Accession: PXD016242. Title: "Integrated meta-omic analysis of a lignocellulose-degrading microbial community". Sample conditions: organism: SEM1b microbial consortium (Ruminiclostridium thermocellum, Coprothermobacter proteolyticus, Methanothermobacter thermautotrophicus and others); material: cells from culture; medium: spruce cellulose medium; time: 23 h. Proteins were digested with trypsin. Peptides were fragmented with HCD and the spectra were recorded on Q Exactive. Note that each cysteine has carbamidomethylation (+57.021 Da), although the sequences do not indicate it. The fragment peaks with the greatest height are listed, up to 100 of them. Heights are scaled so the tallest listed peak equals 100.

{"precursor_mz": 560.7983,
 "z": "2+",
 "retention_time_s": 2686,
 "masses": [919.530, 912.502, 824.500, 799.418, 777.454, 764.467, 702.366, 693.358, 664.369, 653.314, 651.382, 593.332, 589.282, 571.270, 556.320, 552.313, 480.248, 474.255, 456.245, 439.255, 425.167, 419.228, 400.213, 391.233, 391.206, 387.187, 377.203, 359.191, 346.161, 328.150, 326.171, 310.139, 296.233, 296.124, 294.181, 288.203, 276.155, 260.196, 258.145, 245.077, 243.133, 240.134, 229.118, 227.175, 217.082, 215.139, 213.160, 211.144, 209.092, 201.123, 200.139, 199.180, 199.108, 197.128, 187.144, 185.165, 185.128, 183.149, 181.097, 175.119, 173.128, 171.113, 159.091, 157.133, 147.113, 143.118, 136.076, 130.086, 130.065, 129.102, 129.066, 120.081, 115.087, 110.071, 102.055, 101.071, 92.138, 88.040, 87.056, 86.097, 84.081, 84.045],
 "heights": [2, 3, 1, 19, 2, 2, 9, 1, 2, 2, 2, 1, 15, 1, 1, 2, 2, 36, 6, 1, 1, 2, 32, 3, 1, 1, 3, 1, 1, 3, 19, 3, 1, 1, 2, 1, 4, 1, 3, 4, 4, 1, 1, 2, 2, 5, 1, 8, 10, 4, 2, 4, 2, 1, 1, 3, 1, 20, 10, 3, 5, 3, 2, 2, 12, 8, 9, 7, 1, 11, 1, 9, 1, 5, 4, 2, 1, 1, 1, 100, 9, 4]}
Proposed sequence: [-17.0265]-QPLPLDPTEK
Probability: 99%
Calculated monoisotopic mass: 1119.5812 Da
Precursor mass error: +0.8 ppm
Explained intensity: 78%
Bond coverage: 8 of 9
Precursor neutral mass: 1119.582 Da
Labelled peaks:
a1 84.045
K-NH3 immonium 84.081
L/I immonium 86.097
D immonium 88.040
Q immonium 101.071
E immonium 102.055
y1-H2O 129.102
y1-NH3 130.086
y1 147.113
internal PT-CO 171.113
a2 181.097
internal PL-CO 183.149
internal PT 199.108
internal LD-CO 201.123
b2 209.092
internal PL 211.144
internal LD 229.118
y2-H2O 258.145
y2 276.155
a3 294.181
internal PTE-H2O 310.139
internal PLD 326.171
internal PTE 328.150
y3-H2O 359.191
y3 377.203
y7-H2O++ 391.206
a4 391.233
y7++ 400.213
b4 419.228
internal LPLD 439.255
y4-H2O 456.245
y4 474.255
y5-H2O 571.270
y5 589.282
internal PLDPTE 653.314
y6 702.366
y7 799.418
y8 912.502